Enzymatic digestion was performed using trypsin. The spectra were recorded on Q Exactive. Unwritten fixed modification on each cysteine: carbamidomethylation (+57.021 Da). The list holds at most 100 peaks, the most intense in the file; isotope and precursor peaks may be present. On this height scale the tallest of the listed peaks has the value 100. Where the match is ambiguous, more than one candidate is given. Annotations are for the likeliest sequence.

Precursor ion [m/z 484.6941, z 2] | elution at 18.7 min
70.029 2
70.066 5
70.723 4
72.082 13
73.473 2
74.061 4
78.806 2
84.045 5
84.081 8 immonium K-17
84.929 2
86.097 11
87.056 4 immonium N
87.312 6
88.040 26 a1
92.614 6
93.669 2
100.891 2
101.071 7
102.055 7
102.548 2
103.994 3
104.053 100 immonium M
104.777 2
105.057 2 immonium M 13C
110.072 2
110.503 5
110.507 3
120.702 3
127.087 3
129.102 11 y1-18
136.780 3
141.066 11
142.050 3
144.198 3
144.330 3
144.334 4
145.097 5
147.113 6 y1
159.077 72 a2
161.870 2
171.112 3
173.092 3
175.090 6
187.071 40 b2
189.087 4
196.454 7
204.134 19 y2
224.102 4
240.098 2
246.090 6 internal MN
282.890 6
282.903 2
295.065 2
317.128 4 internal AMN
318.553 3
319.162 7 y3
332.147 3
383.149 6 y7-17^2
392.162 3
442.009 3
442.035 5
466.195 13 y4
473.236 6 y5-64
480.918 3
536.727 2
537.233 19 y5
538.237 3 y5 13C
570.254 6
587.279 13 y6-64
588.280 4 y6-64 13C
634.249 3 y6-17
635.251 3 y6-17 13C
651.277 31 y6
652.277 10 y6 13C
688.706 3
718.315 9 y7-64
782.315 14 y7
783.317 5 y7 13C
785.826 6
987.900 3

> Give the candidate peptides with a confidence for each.
1. DAMNAM(+15.99)N(+0.98)GK (very high)

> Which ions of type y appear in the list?
y1, y2, y3, y4, y5, y6 and y7.